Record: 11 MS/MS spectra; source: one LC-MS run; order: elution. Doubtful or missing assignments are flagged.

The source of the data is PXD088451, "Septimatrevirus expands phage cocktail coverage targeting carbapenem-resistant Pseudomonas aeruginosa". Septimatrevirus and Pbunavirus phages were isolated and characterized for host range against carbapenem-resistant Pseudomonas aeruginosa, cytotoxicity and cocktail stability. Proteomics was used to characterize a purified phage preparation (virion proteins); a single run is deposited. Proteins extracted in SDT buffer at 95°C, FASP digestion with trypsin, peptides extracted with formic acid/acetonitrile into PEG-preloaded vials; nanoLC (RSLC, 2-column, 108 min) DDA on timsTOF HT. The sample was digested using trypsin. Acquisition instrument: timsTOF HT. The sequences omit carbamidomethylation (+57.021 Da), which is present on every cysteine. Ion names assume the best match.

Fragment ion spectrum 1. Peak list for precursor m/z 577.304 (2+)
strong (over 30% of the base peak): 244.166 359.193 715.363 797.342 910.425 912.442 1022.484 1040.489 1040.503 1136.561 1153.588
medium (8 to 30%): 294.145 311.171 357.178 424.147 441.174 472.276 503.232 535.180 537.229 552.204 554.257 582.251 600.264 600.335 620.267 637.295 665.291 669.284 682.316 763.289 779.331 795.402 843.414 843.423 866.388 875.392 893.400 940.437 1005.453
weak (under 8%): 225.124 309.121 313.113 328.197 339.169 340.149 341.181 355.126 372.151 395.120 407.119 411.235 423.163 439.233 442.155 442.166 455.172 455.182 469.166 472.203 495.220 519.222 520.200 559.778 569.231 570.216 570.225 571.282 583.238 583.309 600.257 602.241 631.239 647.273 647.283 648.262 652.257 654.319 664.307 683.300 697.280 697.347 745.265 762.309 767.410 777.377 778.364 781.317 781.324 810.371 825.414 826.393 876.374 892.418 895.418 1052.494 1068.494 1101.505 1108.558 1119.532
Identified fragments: y2 +PK (244.166) | y3 +D (359.193) | y4 +I (472.276) | y5 +Q (600.335) | y6 +D (715.363) | y7 +Q (843.423) | y8 +S[Dehydrated] (912.442) | y9 +Q (1040.503) | b3 +IQS[Dehydrated] (311.171) | b4 +Q (439.233) | b5 +D (554.257) | b6 +Q (682.316) | b7 +I (795.402) | b8 +D (910.425) | y3-H2O (341.181) | y5-NH3 (583.309) | y6-H2O (697.347) | y7-H2O (825.414) | y7-NH3 (826.393) | y8-NH3 (895.418) | y9-H2O (1022.484) | b2-NH3 (225.124) | b3-NH3 (294.145) | b5-NH3 (537.229) | b6-H2O (664.307) | b6-NH3 (665.291) | b8-H2O (892.418) | b8-NH3 (893.400) | a4 (411.235) | a6 (654.319) | a7 (767.410) | precursor (1153.588) | internal S[Dehydrated]QD (313.113) | internal DQI (357.178) | internal QDQ (372.151) | internal QS[Dehydrated]QD (441.174) | internal DQID (472.203)
Best hit: IQS[Dehydrated]QDQIDPK
Confidence: good
PTMs: dehydration on S3; Calculated monoisotopic mass: 1152.5775 Da; Bond coverage: 8 of 9; Source protein: Capsid and scaffold protein (A0A6M4B771); Location: 248-257; Order not fixed by the main ion series: P9-K10

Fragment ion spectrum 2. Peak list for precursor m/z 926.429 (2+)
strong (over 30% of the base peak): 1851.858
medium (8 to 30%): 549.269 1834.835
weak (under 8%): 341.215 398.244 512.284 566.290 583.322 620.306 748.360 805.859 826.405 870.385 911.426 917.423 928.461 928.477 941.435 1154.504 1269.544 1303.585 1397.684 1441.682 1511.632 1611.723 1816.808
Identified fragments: y4 (549.269) | y5 +A (620.306) | y6 +Q (748.360) | y7 +Y (911.426) | y9 +QD (1154.504) | y10 +D (1269.544) | y13 +GNA (1511.632) | y14^2 +V (805.859) | b3 +IQV (341.215) | b4 +G (398.244) | b5 +N (512.284) | b6 +A (583.322) | b8 +DQ (826.405) | b9 +D (941.435) | b12 +YQA (1303.585) | b6-NH3 (566.290) | precursor-H2O^2 (917.423) | precursor (1851.858)
Best hit: IQVGNADQDYQAPSW[Dioxidation]K
Confidence: good
PTMs: dioxidation on W15; Calculated monoisotopic mass: 1850.8435 Da; Bond coverage: 11 of 15; Source protein: Tail fiber protein (A0A6M4B7C7); Location: 361-376; Order not fixed by the main ion series: I1-Q2, P13-K16

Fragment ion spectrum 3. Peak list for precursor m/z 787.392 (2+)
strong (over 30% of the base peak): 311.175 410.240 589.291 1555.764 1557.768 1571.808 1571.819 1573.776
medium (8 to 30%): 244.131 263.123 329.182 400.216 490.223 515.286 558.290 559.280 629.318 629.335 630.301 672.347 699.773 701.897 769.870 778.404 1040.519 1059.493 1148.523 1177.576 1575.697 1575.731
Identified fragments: y2 +D[Dehydrated]K (244.131) | y5 +NTV (558.290) | y6 +A (629.318) | y10 (1059.493) | b3 +NIT (329.182) | b5 +VS (515.286) | b6 +D (630.301) | b3-H2O (311.175) | b4-H2O (410.240) | precursor (1573.776)
Best hit: NITVSDDTVANTVD[Dehydrated]K
Confidence: speculative
Not ruled out: NITVSDDTVANT[Dehydrated]VDK [speculative]
These differ only in where the modification sits.

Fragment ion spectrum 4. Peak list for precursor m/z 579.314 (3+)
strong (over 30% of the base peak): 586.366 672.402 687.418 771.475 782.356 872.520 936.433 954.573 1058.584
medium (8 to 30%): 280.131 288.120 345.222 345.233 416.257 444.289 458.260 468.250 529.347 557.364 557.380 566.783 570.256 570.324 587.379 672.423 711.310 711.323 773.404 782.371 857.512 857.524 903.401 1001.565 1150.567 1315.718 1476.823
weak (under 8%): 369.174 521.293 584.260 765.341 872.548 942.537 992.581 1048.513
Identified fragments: y3 +IQR (416.257) | y4 +L (529.347) | y5 +G (586.366) | y6 +T (687.418) | y8 +GI (857.524) | y9 +P (954.573) | b5 (711.323) | b6 +A (782.356) | b8 +PG (936.433) | b10 +IT (1150.567) | b6-NH3 (765.341) | b10-H2O^2 (566.783)
Best hit: W[Dioxidation]LHNQAPGITGLIQR
Confidence: fair

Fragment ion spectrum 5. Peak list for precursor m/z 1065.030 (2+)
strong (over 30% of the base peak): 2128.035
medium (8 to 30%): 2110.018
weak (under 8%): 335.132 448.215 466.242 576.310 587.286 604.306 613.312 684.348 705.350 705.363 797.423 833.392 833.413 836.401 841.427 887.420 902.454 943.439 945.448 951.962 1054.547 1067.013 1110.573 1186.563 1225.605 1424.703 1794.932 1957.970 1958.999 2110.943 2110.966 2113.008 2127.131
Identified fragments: y3 +YQR (466.242) | y4 +F (613.312) | y5 +A (684.348) | y6 +L (797.423) | y9 +GQQ (1110.573) | y10 +N[Deamidated] (1225.605) | y12 +QA (1424.703) | y15^2 +GVT (841.427) | y16 +I (1794.932) | y17 +Y (1957.970) | b3 +GNY (335.132) | b4 +I (448.215) | b6 +GV (604.306) | b7 +T (705.363) | b8 +Q (833.413) | b6-NH3 (587.286) | b9-NH3 (887.420) | b12-H2O (1186.563)
Best hit: GNYIGVTQAN[Deamidated]GQQLAFYQR
Confidence: good
PTMs: deamidation on N10; Calculated monoisotopic mass: 2128.0338 Da; Bond coverage: 12 of 18; Source protein: Uncharacterized protein (A0A6M4B9K2); Location: 315-333; Order not fixed by the main ion series: G1-N2, G5-V6, G11-Q13, Y17-R19

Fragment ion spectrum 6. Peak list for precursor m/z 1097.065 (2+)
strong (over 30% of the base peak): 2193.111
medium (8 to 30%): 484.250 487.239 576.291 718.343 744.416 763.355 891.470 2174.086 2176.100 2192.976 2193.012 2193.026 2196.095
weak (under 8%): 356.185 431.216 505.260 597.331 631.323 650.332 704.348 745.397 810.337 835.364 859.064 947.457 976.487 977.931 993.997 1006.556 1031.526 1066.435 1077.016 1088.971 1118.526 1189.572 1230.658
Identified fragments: y3 +W[Oxidation]QR (505.260) | y4 +A (576.291) | y5 +Q (704.348) | y9 (1118.526) | y10 +A (1189.572) | y16^2 (976.487) | b4 (484.250) | b5 +L (597.331) | b6 +F (744.416) | b7 +F (891.470) | y3-H2O (487.239) | y17-H2O^2 (1031.526) | precursor (2193.111)
Best hit: IQNQLFFIATQNAQAW[Oxidation]QR
Confidence: fair

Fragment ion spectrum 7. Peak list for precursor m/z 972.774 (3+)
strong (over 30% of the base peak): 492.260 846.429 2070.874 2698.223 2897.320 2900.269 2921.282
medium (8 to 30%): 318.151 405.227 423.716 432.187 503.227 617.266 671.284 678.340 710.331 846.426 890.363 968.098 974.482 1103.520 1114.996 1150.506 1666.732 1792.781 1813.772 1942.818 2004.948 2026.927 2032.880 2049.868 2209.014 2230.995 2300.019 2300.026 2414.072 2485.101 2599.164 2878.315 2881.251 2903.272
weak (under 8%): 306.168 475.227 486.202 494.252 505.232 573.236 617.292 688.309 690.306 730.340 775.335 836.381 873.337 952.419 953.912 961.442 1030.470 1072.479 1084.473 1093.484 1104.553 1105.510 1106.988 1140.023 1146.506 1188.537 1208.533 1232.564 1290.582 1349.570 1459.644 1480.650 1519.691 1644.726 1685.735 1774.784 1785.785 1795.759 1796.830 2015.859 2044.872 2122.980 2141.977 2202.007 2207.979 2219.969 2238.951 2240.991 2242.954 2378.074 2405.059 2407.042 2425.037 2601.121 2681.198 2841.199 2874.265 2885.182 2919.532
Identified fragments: y3 +VMR (405.227) | y4 +S (492.260) | y5 +W (678.340) | y7 +PA (846.429) | y7^2 (423.716) | y8 +Q (974.482) | y9 +E (1103.520) | y10 +E (1232.564) | y12 +TW (1519.691) | y17 (2004.948) | y18 +D[Cation:Na] (2141.977) | y19^2 +S (1114.996) | y20 +A (2300.026) | y20^2 (1150.506) | y21 +N (2414.072) | y22 +A (2485.101) | y23 +N (2599.164) | y24 +V (2698.223) | b3 +SMV (318.151) | b4 +N (432.187) | b5 +A (503.227) | b6 +N (617.266) | b7 +A (688.309) | b8 +S (775.335) | b17 (1813.772) | b18 +E (1942.818) | b19 +Q (2070.874) | b21 +PA (2238.951) | b22 +W (2425.037) | y4-NH3 (475.227) | y24-NH3 (2681.198) | b5-NH3 (486.202) | b7-NH3 (671.284) | b15-H2O (1480.650) | b16-H2O (1666.732) | b17-H2O (1795.759) | b22-H2O (2407.042)
Best hit: SMVNANASDPLSSTTWEEQPAWSVMR with a sodium ion in place of a proton (+21.982 Da) (unlocalised)
Confidence: good
Source protein: Tail fiber protein (A0AB39AI84); Location: 108-133

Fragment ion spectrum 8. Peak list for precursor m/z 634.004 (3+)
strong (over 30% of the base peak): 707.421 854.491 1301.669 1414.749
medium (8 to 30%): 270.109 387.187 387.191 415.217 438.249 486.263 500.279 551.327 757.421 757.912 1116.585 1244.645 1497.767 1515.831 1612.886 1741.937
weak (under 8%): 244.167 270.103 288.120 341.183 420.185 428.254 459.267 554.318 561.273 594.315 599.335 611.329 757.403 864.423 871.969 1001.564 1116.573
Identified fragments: y2 +PK (244.167) | y4 +GH (438.249) | y5 +L (551.327) | y7 +GV (707.421) | y8 +F (854.491) | y9 +F (1001.564) | y10 +N[Deamidated] (1116.585) | y11^2 +A (594.315) | y12 +G (1244.645) | y13 +G (1301.669) | y14 +I (1414.749) | y15^2 +V (757.403) | y16 +V (1612.886) | y17 +E (1741.937) | b3 +ASE (288.120) | b4 +V (387.187) | b5 +V (486.263) | b6 +I (599.335) | b3-H2O (270.109) | internal SEVV (415.217)
Best hit: ASEVVIGGAN[Deamidated]FFGVLGHPK
Confidence: firm
PTMs: deamidation on N10; Calculated monoisotopic mass: 1898.9890 Da; Bond coverage: 14 of 18; Source protein: Virion protein (A0A6M4B7P5); Location: 74-92; Order not fixed by the main ion series: A1-S2, G13-V14, G16-H17, P18-K19

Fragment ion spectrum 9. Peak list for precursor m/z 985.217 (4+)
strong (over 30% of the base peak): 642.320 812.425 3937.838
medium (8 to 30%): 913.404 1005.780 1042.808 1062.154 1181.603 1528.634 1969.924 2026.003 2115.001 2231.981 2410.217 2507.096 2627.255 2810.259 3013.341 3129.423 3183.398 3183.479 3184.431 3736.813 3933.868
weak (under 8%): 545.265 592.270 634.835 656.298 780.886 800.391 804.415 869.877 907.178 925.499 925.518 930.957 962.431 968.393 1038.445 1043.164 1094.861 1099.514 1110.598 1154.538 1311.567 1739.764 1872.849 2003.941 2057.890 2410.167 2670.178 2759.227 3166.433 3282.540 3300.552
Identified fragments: y5 (545.265) | y6 +P (642.320) | y8 +GL (812.425) | y9 +L (925.518) | y11 +GQ (1110.598) | y13^2 +SA (634.835) | y19 (2026.003) | y23 (2410.217) | y25 +GC (2627.255) | b8 (968.393) | b11 +TIE (1311.567) | b11^2 (656.298) | b13 +GC (1528.634) | b15^2 +PI (869.877) | b16^2 +S (913.404) | b18^2 +SY (1038.445) | b20 +GV (2231.981) | b22 +FQ (2507.096) | b23 +Y (2670.178) | b27 (3013.341) | b29 +LG (3183.398) | b18-H2O (2057.890) | b25-H2O (2810.259) | b29-NH3 (3166.433) | precursor (3937.838)
Best hit: KIDEN[Deamidated]GYM[Oxidation]TIEGCPISSYGVFQYSAGQLGLPGDPTR
Confidence: fair

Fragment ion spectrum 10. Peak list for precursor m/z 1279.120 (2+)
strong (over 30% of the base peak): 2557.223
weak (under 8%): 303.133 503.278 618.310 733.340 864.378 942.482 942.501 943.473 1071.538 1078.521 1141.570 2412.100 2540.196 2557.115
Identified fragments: y4 (503.278) | y5 +N[Deamidated] (618.310) | y6 +D (733.340) | y8 +PL (943.473) | y10 +GA (1071.538) | y20^2 (1078.521) | b3 +STN (303.133) | b8 (864.378) | precursor (2557.223)
Best hit: STNVSNNFGSFLFAGAPLDN[Deamidated]DQIK
Confidence: good
PTMs: deamidation on N20; Calculated monoisotopic mass: 2556.2132 Da; Bond coverage: 8 of 23; Source protein: Uncharacterized protein (A0A6M4B9K2); Location: 193-216; Order not fixed by the main ion series: S1-N3, S5-F8, G9-A14, G15-A16, P17-L18, D21-K24

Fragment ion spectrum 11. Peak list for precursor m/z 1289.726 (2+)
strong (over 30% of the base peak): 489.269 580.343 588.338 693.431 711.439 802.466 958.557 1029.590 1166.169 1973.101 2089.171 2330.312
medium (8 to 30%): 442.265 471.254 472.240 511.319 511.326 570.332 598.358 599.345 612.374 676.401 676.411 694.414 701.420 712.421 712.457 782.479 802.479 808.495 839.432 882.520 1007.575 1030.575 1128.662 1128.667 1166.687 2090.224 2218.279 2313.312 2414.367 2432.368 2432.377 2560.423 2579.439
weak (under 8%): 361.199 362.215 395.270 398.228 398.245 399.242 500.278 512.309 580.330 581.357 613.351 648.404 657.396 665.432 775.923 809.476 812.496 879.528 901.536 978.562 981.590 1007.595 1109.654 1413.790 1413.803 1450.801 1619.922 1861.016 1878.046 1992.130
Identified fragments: y4 (489.269) | y5 +V (588.338) | y6 +I (701.420) | y7 +T (802.466) | y8 +V (901.536) | y9 +G (958.557) | y10 +A (1029.590) | y11 +V (1128.662) | y14 +GN[Deamidated]L (1413.790) | b4 (398.245) | b5 +I (511.326) | b6 +S (598.358) | b7 +L (711.439) | b8 +P (808.495) | b9 +A (879.528) | b10 +Q (1007.595) | b15 (1450.801) | b20 (1878.046) | b22 +IV (2090.224) | b23 +Q (2218.279) | b25 +LT (2432.377) | y4-H2O (471.254) | y4-NH3 (472.240) | y5-H2O (570.332) | b6-H2O (580.343) | b7-H2O (693.431) | b7-NH3 (694.414) | b20-NH3 (1861.016) | b21-H2O (1973.101) | b24-H2O (2313.312) | b25-H2O (2414.367) | internal TIVQ (442.265)
Best hit: IVNAISLPAQSAGN[Deamidated]LVAGVTIVQLTQ
Confidence: good
PTMs: deamidation on N14; Calculated monoisotopic mass: 2577.4378 Da; Bond coverage: 18 of 25; Source protein: Virion protein (A0A6M4B7P5); Location: 186-211; Order not fixed by the main ion series: I1-A4, S11-A12, G13-L15, L24-T25